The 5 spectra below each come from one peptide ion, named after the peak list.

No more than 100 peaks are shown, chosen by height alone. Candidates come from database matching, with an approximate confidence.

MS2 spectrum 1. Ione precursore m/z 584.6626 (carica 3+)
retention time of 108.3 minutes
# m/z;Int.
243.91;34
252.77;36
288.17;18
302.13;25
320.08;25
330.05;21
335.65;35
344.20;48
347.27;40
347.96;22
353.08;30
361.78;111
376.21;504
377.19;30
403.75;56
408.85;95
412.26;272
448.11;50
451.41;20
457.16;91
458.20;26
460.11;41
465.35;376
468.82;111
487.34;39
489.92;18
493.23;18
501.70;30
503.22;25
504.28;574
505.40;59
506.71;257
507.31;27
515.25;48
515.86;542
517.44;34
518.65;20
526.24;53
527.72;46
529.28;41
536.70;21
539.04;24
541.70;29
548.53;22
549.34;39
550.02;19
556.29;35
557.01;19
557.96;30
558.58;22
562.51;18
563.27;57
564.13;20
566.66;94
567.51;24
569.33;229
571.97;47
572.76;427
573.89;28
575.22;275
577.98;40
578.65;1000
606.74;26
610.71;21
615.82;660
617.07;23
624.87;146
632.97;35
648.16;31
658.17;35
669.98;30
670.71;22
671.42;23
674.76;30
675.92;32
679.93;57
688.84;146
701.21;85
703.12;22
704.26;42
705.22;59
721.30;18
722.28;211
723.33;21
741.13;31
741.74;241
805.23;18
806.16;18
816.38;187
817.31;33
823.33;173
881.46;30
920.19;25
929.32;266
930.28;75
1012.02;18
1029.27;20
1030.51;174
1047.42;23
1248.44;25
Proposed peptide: (+229.16)-NLPFDLTW(+31.99)QK(+229.16) [0.90]
Formula: C76[13C]8H128N16[15N]2O22 | Cleavages seen: 8 of 9 | From protein: Myelin expression factor 2 (Myef2, Q8C854) | Stretches of unproven order: P3-F4
Assigned peaks: 344.20 = b1+, 361.78 = y3++, 376.21 = y1+, 377.19 = y1+ M+1, 408.85 = b5++, 412.26 = y4++, 457.16 = b2+, 458.20 = b2+ M+1, 465.35 = b6++, 468.82 = y5++, 504.28 = y2+, 505.40 = y2+ M+1, 506.71 = b7-H2O++, 515.86 = b7++, 578.65 = prec-H2O+++, 615.82 = b8-H2O++, 624.87 = b8++, 688.84 = b9++, 701.21 = b4+, 722.28 = y3+, 723.33 = y3+ M+1, 816.38 = b5+, 817.31 = b5+ M+1, 823.33 = y4+, 929.32 = b6+, 930.28 = b6+ M+1, 1030.51 = b7+

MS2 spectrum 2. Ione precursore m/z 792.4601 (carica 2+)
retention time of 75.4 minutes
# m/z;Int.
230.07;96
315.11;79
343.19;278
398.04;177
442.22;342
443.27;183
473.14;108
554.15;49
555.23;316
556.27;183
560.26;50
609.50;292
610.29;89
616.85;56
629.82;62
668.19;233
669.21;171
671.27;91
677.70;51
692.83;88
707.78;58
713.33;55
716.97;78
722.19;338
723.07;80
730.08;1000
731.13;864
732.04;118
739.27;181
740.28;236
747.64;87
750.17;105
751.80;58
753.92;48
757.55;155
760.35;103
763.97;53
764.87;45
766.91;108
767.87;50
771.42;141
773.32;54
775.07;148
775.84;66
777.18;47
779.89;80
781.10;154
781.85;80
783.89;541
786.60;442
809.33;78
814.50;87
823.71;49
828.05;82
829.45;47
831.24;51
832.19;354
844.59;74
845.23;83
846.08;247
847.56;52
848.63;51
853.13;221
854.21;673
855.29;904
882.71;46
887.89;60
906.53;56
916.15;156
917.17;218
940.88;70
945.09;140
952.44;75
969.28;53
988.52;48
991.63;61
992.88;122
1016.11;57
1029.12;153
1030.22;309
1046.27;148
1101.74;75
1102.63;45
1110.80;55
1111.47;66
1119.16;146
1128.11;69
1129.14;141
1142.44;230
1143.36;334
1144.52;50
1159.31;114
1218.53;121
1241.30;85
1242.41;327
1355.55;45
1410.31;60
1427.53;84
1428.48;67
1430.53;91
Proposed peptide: (+229.16)-LVILAN(+0.98)NC(+57.02)PALR [0.90]
Formula: C67[13C]4H123N18[15N]O19S | Cleavages seen: 6 of 11 | From protein: Large ribosomal subunit protein eL30 (Rpl30, P62889) | Stretches of unproven order: N7-R12
Assigned peaks: 315.11 = a1+, 343.19 = b1+, 442.22 = b2+, 555.23 = b3+, 668.19 = b4+, 730.08 = y6+, 739.27 = b5+, 845.23 = y7+, 854.21 = b6+, 916.15 = y8+, 1029.12 = y9+, 1111.47 = b8-NH3+, 1142.44 = y10+, 1241.30 = y11+

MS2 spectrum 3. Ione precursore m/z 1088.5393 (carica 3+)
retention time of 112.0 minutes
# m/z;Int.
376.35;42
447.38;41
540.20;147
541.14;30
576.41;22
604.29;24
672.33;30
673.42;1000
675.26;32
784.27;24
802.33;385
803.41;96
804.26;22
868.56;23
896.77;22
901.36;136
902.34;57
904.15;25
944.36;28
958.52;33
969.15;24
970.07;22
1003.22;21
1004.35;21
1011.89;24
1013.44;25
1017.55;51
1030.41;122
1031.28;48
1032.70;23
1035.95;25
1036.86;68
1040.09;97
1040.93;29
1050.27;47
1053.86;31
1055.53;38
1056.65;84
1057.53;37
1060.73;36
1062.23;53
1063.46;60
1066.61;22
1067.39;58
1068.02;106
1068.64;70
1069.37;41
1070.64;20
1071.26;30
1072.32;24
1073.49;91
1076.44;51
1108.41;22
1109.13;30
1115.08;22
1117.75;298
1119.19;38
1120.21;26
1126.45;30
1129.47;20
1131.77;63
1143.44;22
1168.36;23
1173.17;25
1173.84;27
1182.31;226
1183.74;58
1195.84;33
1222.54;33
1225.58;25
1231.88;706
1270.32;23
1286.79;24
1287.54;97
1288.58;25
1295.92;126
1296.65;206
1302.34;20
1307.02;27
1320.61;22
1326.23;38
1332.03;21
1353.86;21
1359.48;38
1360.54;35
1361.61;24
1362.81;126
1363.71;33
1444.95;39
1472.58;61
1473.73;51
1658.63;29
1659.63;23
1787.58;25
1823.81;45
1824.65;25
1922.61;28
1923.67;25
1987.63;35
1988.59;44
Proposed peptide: SLEPLPSSGTDFGALGEEAEFVEVEPEAK(+229.16) [0.99]
Formula: C142[13C]4H224N31[15N]O52 | Cleavages seen: 9 of 28 | From protein: Sorting and assembly machinery component 50 homolog (Samm50, Q8BGH2) | Stretches of unproven order: S1-L5, P6-A14, G16-E17, E18-F21, P26-K29
Assigned peaks: 540.20 = b5+, 541.14 = b5+ M+1, 673.42 = y4+, 802.33 = y5+, 803.41 = y5+ M+1, 901.36 = y6+, 902.34 = y6+ M+1, 1013.44 = y7-NH3+, 1030.41 = y7+, 1031.28 = y7+ M+1, 1068.02 = b21++, 1117.75 = b22++, 1129.47 = y8+, 1182.31 = b23++, 1231.88 = b24++, 1287.54 = b25-H2O++ or b25-NH3++, 1295.92 = b25++, 1359.48 = b14+, 1360.54 = b14+ M+1, 1362.81 = y24++, 1472.58 = b15+, 1473.73 = b15+ M+1, 1658.63 = b17+, 1659.63 = b17+ M+1

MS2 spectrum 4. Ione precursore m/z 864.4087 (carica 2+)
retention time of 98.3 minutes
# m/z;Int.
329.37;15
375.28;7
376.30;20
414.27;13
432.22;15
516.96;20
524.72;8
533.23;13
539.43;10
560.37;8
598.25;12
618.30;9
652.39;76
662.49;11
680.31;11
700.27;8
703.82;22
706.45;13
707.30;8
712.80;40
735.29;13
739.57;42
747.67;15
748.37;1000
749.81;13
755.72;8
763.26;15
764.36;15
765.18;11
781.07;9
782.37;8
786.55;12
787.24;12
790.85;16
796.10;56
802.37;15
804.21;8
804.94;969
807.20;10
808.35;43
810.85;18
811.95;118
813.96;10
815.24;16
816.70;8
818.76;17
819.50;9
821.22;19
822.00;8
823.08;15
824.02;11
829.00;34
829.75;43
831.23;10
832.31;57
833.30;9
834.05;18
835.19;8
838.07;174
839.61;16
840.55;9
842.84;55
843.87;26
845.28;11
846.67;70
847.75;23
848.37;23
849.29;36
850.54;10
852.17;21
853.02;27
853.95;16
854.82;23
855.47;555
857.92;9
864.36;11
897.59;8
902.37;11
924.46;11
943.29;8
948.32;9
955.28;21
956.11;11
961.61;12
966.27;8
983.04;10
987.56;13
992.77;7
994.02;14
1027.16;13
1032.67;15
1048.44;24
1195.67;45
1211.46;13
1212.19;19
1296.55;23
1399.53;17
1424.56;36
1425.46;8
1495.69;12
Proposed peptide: (+229.16)-VNC(+57.02)SDNEFTQALT [0.99]
Formula: C69[13C]4H115N18[15N]O27S | Cleavages seen: 4 of 12 | From protein: MICOS complex subunit Mic60 (Immt, Q8CAQ8) | Stretches of unproven order: V1-E7, A11-T13
Assigned peaks: 855.47 = prec-H2O++, 1048.44 = b7+, 1195.67 = b8+, 1296.55 = b9+, 1424.56 = b10+, 1425.46 = b10+ M+1

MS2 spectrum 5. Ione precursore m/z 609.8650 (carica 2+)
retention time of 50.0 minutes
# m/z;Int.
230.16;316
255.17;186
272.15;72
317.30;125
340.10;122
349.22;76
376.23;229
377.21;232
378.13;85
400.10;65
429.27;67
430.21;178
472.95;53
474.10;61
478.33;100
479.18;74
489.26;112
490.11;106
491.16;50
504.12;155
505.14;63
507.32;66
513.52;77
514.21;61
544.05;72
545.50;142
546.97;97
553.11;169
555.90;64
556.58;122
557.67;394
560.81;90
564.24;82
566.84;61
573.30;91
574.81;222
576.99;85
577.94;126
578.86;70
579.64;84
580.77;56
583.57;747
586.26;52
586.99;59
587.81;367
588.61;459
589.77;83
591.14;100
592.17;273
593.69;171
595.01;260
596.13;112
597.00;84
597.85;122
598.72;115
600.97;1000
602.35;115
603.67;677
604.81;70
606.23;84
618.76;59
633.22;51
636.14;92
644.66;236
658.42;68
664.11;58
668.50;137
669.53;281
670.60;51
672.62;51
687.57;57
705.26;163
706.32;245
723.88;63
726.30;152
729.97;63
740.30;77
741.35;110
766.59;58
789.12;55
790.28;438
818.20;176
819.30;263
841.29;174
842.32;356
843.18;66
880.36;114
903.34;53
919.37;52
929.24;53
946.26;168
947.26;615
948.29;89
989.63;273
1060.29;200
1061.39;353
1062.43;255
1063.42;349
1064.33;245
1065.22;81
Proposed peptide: (+229.16)-FTQVLQPR as its M+1 isotope [0.95]
Formula: C53[13C]4H93N14[15N]O14 | Cleavages seen: 6 of 7 | From protein: Discoidin, CUB and LCCL domain-containing protein 2 (Dcbld2, Q91ZV3) | Stretches of unproven order: P7-R8
Assigned peaks: 255.17 = y2-NH3+, 272.15 = y2+, 349.22 = a1+, 377.21 = b1+, 378.13 = b1+ M+1, 400.10 = y3+, 478.33 = b2+, 606.23 = b3+, 705.26 = b4+, 740.30 = y6+

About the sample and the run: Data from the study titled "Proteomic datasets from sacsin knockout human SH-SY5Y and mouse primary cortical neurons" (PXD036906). The sample material stems from Mus musculus. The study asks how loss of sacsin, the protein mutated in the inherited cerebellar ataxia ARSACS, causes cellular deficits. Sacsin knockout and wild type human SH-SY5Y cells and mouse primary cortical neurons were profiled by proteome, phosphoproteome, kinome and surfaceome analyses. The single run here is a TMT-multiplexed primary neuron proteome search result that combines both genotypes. The protease here was trypsin. Ions fragmented via CID. Low-resolution MS/MS; allow 0.5 m/z on fragment masses.